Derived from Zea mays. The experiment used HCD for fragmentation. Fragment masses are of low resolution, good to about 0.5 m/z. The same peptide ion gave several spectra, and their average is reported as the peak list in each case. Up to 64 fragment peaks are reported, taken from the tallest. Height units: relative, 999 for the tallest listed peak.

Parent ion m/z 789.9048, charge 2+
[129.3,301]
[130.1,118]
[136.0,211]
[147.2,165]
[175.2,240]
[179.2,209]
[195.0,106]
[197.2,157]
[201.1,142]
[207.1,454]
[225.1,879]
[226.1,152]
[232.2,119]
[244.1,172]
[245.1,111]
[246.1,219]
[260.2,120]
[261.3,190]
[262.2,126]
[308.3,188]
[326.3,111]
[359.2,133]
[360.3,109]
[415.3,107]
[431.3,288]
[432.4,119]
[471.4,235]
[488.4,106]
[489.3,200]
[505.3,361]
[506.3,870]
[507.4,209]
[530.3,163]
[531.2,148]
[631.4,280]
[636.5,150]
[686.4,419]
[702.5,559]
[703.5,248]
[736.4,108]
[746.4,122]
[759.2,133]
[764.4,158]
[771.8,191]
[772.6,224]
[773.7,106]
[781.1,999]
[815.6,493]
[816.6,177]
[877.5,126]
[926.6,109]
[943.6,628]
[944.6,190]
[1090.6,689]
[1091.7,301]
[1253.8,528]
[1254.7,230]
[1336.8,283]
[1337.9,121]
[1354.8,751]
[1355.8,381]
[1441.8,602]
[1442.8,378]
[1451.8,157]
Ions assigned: 136.0: immonium Y | 175.2: y1 | 197.2: a2 | 207.1: b2-H2O | 225.1: b2 | 232.2: y2 | 308.3: b3-H2O | 326.3: b3 | 431.3: y5 | 471.4: b4-H2O | 489.3: b4 | 530.3: y6 | 631.4: y7 | 636.5: b5 | 702.5: y8 | 703.5: y8 iso1 | 736.4: a6 | 746.4: b6-H2O | 764.4: b6 | 781.1: precursor-H2O^2 | 815.6: y9 | 816.6: y9 iso1 | 877.5: b7 | 926.6: y10-NH3 | 943.6: y10 | 944.6: y10 iso1 | 1090.6: y11 | 1091.7: y11 iso1 | 1253.8: y12 | 1254.7: y12 iso1 | 1336.8: y13-H2O | 1337.9: y13-H2O iso1 | 1354.8: y13 | 1355.8: y13 iso1 | 1441.8: y14 | 1442.8: y14 iso1
Sequences that fit:
1. HSTYFQLATVGAAGR (0.99)
Modified residues: none
Theoretical neutral mass: 1577.7950 Da
Matched intensity: 68%